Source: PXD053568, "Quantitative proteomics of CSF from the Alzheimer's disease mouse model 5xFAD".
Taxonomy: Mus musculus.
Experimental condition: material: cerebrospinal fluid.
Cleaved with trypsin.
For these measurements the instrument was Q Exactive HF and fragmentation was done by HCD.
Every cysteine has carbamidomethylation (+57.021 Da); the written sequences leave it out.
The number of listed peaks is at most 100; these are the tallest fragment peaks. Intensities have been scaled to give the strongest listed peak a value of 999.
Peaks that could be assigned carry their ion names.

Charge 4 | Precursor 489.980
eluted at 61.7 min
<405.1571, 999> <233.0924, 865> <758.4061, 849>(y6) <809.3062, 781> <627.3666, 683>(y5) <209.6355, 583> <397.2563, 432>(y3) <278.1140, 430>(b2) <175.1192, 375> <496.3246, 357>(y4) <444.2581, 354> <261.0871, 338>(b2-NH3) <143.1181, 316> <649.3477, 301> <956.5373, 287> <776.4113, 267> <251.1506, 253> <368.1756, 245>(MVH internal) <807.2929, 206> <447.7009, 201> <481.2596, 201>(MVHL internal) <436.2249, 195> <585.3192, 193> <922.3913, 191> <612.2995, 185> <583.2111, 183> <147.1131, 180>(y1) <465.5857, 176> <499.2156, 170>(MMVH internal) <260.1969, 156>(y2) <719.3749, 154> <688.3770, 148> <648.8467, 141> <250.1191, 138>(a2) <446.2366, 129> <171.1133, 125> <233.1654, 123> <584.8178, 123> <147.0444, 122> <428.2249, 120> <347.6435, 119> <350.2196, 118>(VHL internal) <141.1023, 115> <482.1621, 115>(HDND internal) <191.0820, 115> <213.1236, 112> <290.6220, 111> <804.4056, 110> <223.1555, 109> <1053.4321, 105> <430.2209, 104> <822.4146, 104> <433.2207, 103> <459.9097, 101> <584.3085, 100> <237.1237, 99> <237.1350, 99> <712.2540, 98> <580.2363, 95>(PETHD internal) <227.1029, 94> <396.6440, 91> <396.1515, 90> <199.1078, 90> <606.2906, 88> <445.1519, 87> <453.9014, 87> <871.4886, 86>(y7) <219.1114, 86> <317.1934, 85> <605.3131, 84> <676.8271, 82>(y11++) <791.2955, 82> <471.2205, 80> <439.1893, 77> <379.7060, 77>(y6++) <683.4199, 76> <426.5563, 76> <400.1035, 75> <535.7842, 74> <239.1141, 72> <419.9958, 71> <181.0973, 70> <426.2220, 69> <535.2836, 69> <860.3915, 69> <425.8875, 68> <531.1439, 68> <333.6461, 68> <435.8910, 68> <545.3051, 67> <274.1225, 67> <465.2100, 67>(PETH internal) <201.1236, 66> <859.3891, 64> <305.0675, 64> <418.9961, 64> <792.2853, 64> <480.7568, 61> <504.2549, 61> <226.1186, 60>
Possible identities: {"YNPETHDNDIMMVHLK": "near certain, 99%"}
Calculated monoisotopic mass: 1955.8870 Da; Explained intensity: 28%; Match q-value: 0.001; Measured neutral mass: 1955.891 Da